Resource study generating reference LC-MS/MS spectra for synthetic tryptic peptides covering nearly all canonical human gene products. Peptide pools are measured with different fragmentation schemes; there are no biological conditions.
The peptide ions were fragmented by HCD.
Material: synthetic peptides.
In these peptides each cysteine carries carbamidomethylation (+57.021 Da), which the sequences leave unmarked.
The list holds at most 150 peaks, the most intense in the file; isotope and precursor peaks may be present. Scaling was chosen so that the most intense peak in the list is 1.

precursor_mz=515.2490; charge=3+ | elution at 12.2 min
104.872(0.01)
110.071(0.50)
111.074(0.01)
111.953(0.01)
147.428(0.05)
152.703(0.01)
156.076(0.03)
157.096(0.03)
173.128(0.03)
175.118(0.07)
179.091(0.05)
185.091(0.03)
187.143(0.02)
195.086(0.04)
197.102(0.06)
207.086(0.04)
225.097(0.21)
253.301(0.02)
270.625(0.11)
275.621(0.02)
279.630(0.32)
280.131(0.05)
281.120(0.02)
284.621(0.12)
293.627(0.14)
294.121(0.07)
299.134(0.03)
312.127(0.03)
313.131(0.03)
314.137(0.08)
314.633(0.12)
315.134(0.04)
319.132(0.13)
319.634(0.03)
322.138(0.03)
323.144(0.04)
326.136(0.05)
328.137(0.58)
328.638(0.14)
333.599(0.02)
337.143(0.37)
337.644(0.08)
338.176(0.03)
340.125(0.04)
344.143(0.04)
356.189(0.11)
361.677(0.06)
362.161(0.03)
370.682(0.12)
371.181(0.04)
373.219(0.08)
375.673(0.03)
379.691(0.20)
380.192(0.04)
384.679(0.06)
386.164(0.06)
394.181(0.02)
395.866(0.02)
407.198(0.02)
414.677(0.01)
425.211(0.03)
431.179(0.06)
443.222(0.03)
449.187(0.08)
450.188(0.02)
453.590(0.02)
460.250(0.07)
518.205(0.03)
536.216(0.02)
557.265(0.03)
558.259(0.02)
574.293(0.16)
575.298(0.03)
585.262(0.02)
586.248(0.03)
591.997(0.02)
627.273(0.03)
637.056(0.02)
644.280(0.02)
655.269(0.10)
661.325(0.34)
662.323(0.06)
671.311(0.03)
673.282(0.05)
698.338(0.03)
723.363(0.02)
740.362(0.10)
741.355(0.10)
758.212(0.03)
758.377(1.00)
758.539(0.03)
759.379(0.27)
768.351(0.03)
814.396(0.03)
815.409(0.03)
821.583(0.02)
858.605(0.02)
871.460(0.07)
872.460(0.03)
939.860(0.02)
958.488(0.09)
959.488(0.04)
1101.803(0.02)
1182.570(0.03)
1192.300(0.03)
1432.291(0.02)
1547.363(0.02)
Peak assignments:
175.118 y1 +R
373.219 y3 +PT
460.250 y4 +S
574.293 y5 +N
661.325 y6 +S
758.377 y7 +P
379.691 y7(2+)
871.460 y8 +L
958.488 y9 +S
225.097 b2 +HS
449.187 b4 +HS
586.248 b5 +H
293.627 b5(2+)
673.282 b6 +S
337.143 b6(2+)
356.189 y3-NH3
443.222 y4-NH3
557.265 y5-NH3
740.362 y7-H2O
741.355 y7-NH3
207.086 b2-H2O
344.143 b3-H2O
431.179 b4-H2O
284.621 b5-H2O(2+)
655.269 b6-H2O
328.137 b6-H2O(2+)
768.351 b7-H2O
384.679 b7-H2O(2+)
197.102 a2
157.096 int. PS-CO
185.091 int. PS
294.121 int. SHS-H2O
299.134 int. PSN
312.127 int. SHS
386.164 int. PSNS
425.211 int. SHSL
110.071 imm. H
111.074 imm. H isotope
328.638 b6-H2O(2+) isotope
337.644 b6(2+) isotope
380.192 y7(2+) isotope
450.188 b4 isotope
575.298 y5 isotope
662.323 y6 isotope
759.379 y7 isotope
872.460 y8 isotope
959.488 y9 isotope
Interpretation: HSHSHSLPSNSPTR - 0.99
Elemental formula: C63H98N24O22
Theoretical neutral mass: 1542.7288 Da
Precursor mass error: -2.3 ppm
Explained intensity: 72%
Bonds covered: 10 of 13
Observed mass: 1542.725 Da